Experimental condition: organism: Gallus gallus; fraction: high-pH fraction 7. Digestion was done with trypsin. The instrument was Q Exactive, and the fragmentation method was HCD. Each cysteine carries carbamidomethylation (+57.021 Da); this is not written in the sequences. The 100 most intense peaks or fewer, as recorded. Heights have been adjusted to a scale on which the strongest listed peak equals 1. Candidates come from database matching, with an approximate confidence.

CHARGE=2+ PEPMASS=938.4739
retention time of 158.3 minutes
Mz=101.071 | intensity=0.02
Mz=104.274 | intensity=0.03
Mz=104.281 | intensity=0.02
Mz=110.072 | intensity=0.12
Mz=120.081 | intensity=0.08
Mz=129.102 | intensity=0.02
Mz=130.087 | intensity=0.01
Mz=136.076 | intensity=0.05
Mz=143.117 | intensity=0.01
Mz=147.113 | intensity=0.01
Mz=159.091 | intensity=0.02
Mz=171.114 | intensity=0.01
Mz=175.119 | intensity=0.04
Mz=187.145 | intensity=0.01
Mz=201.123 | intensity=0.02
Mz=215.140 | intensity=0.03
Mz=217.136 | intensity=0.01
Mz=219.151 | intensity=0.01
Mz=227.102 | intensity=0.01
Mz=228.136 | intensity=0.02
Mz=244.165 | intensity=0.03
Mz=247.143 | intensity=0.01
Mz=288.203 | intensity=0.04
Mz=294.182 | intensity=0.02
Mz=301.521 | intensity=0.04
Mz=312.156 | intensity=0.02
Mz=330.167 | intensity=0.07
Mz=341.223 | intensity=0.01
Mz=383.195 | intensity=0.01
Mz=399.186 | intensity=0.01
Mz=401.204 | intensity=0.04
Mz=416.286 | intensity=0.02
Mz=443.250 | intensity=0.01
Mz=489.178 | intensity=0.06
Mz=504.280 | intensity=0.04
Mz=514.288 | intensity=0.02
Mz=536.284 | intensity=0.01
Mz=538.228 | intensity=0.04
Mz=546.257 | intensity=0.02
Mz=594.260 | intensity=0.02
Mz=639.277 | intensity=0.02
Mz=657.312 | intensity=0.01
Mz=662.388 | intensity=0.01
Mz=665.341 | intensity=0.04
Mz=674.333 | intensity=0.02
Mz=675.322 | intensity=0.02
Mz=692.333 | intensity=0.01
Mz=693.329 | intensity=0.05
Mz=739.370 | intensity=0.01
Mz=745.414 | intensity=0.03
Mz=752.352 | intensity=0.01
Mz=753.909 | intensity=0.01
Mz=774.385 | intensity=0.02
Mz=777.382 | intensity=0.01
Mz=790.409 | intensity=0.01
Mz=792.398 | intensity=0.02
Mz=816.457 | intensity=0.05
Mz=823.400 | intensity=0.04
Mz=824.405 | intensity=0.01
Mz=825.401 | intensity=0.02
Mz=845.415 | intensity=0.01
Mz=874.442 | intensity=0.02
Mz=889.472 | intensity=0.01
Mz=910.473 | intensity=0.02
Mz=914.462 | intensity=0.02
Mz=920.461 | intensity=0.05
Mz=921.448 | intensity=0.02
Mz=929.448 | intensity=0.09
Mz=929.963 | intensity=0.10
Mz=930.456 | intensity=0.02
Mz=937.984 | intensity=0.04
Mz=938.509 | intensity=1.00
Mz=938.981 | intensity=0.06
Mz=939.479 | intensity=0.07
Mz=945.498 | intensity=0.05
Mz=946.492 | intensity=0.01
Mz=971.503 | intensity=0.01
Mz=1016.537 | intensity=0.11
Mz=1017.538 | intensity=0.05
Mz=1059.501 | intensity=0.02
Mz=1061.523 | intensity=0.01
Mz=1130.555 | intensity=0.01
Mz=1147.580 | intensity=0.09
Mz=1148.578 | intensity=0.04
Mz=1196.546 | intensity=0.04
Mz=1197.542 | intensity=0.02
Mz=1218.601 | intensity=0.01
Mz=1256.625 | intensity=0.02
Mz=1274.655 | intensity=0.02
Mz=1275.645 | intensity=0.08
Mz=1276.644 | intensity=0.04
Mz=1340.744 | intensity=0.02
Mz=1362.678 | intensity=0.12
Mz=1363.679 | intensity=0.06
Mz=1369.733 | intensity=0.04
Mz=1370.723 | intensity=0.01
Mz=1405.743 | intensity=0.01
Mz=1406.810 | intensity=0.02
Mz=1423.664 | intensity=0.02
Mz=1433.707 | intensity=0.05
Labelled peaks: 101.071 Q immonium; 175.119 y1; 187.145 a2; 215.140 b2; 288.203 y2; 312.156 b3-H2O; 330.167 b3; 401.204 internal-TDLA; 443.250 b4; 504.280 y4; 514.288 b5; 745.414 y6; 816.457 y7; 929.963 prec-NH3^2; 930.456 prec-NH3^2+i; 945.498 y8; 1016.537 y9; 1017.538 y9+i; 1130.555 y10-NH3; 1147.580 y10; 1148.578 y10+i; 1275.645 y11; 1276.644 y11+i; 1362.678 y12; 1363.679 y12+i; 1433.707 y13
Best hit: LTDLASQMAEAQLSELR
Match confidence: very strong, 99%
Molecular formula: C78H134N22O29S | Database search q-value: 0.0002 | Measured neutral mass: 1874.933 Da | Order taken from the database: L1-T2, Q12-L13, S14-E15